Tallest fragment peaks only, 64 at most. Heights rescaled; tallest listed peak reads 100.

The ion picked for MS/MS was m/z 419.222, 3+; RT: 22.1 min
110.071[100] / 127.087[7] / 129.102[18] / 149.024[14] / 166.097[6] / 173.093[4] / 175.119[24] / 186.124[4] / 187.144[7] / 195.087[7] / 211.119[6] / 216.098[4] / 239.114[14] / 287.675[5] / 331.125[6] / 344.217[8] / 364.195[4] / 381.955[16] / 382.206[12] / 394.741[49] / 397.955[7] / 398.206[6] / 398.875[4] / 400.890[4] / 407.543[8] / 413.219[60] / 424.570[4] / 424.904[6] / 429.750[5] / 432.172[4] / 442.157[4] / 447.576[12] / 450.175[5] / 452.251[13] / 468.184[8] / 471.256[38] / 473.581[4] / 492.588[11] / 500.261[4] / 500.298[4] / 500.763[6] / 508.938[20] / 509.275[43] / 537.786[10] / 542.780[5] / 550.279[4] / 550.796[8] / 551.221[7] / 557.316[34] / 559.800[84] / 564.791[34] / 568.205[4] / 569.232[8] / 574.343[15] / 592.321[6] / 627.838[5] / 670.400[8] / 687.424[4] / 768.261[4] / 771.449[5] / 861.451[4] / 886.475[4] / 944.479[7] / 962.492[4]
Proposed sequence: HTNDTIGSVRR (0.99)
Chemical formula: C50H86N20O18; Calculated mass: 1254.6429 Da; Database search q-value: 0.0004; Residues whose order the peaks leave open: G7-R10
Identified fragments:
m/z 110.07: H immonium
m/z 175.12: y1
m/z 211.12: a2
m/z 216.10: int. TN
m/z 239.11: b2
m/z 287.68: y5^2
m/z 331.13: int. TND
m/z 344.22: y6^2
m/z 394.74: y7^2
m/z 413.22: p-H2O^3
m/z 432.17: int. TNDT
m/z 450.18: b4-H2O
m/z 452.25: y8^2
m/z 468.18: b4
m/z 500.30: y4-NH3
m/z 500.76: y9-NH3^2
m/z 509.28: y9^2
m/z 550.80: y10-H2O^2
m/z 551.22: b5-H2O
m/z 557.32: y5-NH3
m/z 559.80: y10^2
m/z 569.23: b5
m/z 574.34: y5
m/z 670.40: y6-NH3
m/z 687.42: y6
m/z 771.45: y7-NH3
m/z 886.48: y8-NH3

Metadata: Sample origin: Homo sapiens. The sample: extract: HLA-I bound peptides (immunoprecipitation). Was there a digestion step? No, the peptides were measured without protease treatment. Spectra were acquired by HCD fragmentation; the instrument was Orbitrap Fusion Lumos.